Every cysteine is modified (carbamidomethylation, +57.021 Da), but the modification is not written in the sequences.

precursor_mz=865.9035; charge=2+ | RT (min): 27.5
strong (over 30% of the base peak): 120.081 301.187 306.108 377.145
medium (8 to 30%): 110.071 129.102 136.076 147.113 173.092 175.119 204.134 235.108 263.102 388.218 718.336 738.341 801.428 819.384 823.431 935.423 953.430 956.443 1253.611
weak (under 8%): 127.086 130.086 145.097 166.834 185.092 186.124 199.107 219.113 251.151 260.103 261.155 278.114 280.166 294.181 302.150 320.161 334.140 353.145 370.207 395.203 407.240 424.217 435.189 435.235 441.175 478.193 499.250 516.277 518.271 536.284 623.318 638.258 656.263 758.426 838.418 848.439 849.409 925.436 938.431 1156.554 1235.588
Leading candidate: [+43.0058]-DFATPSLHTSDQSPGK
P(correct): 99%
Modifications: carbamylation on the N-terminus | Elemental formula: C73H111N21O28 | Calculated mass: 1729.7907 Da | Mass error: +1.0 ppm | Matched intensity: 72% | From protein: E3 ubiquitin-protein ligase RNF213 (RNF213, Q63HN8) | Taxon: Homo sapiens | Measured neutral mass: 1729.792 Da | Stretches of unproven order: D1-F2, S6-L7, S10-D11
Assigned peaks:
120.081,immonium F
306.108,b2
301.187,y3
377.145,b3
147.113,y1
110.071,immonium H
204.134,y2
956.443,y9
129.102,y1-H2O
1253.611,y12
173.092,int(AT)
819.384,y8
718.336,y7
388.218,y4
478.193,b4
130.086,y1-NH3
278.114,a2
516.277,y5
435.235,int(PSLH)
186.124,y2-H2O
441.175,int(HTSD)
499.250,y5-NH3
320.161,int(FAT)
536.284,int(PSLHT)
219.113,int(FA)
251.151,int(LH)
938.431,y9-H2O
199.107,int(TP)
302.150,int(FAT-H2O)
185.092,int(PS)
1156.554,y11
145.097,int(AT-CO)
370.207,y4-H2O
623.318,int(PSLHTS)

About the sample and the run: Sample from Homo sapiens. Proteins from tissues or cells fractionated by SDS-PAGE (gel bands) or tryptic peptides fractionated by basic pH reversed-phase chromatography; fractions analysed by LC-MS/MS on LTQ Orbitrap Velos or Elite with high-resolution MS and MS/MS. Sample details: clinical group: histologically normal; time: adult; material: monocytes; extract: basic reversed-phase peptide fractionation; method: basic reversed-phase fractionation, LTQ Orbitrap Velos; fraction: 17. For digestion, trypsin was used. Fragmentation mode: HCD.